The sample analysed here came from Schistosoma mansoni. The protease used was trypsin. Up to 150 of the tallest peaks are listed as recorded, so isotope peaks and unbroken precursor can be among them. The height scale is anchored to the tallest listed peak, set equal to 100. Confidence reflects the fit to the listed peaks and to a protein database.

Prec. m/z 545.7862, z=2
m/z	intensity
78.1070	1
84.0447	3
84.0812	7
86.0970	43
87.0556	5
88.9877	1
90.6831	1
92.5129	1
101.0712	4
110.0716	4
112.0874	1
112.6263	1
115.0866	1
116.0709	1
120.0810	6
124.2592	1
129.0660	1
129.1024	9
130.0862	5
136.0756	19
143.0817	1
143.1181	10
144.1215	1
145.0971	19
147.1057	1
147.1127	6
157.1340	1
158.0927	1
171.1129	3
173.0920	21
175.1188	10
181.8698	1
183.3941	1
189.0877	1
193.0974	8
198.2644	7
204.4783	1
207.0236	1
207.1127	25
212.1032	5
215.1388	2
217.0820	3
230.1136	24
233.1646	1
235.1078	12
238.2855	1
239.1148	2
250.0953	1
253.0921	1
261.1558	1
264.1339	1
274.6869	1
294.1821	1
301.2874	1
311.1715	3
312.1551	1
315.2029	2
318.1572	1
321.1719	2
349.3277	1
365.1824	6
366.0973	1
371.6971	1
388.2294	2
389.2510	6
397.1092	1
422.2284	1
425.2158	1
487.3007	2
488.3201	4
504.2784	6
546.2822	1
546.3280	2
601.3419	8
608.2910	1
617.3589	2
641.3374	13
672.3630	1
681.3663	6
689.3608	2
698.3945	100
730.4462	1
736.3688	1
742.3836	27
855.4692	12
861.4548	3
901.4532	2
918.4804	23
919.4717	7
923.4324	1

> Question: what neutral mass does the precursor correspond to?
1089.558 Da, found by subtracting 1.00728 from the m/z and multiplying the difference by 2.

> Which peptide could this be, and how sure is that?
TAGYPNVNVR
Match probability: 0.99

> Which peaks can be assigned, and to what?
175.1188 [y1] | 388.2294 [y3] | 487.3007 [y4] | 601.3419 [y5] | 698.3945 [y6] | 861.4548 [y7] | 918.4804 [y8] | 173.0920 [b2] | 230.1136 [b3] | 158.0927 [y1-17] | 681.3663 [y6-17] | 901.4532 [y8-17] | 212.1032 [b3-18] | 145.0971 [a2] | 101.0712 [int(AG-28)] | 129.0660 [int(AG)] | 311.1715 [int(PNV)] | 425.2158 [int(PNVN)] | 87.0556 [N immonium] | 112.0874 [R-17 immonium] | 136.0756 [Y immonium]